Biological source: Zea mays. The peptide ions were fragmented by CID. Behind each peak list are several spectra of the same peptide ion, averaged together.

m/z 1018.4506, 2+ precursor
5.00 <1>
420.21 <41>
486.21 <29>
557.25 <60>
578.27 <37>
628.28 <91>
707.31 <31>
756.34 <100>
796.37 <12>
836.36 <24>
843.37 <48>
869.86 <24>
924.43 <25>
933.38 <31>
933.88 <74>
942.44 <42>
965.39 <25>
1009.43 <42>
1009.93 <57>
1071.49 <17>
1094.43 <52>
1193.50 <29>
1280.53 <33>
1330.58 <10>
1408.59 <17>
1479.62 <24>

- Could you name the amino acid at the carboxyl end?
  K, that is, lysine.

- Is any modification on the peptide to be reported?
  Nope.

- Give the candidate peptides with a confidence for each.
  #1 AVEGEAAQSVEEEEGTSADK - 0.99

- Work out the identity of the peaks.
  420.21 y4
578.27 y6
707.31 y7
836.36 y8
965.39 y9
1094.43 y10
1193.50 y11
1280.53 y12
1408.59 y13
1479.62 y14
933.38 y18²⁺
486.21 b5
557.25 b6
628.28 b7
756.34 b8
843.37 b9
942.44 b10
1071.49 b11
924.43 b10-H2O
1009.43 p-H2O²⁺
1009.93 p-NH3²⁺

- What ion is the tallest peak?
  Peak at m/z 756.34, assigned b8: the first 8 residues (AVEGEAAQ), charge 1+.

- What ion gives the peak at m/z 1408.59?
  m/z 1408.59, ion y13, the last 13 residues (QSVEEEEGTSADK), charge 1+.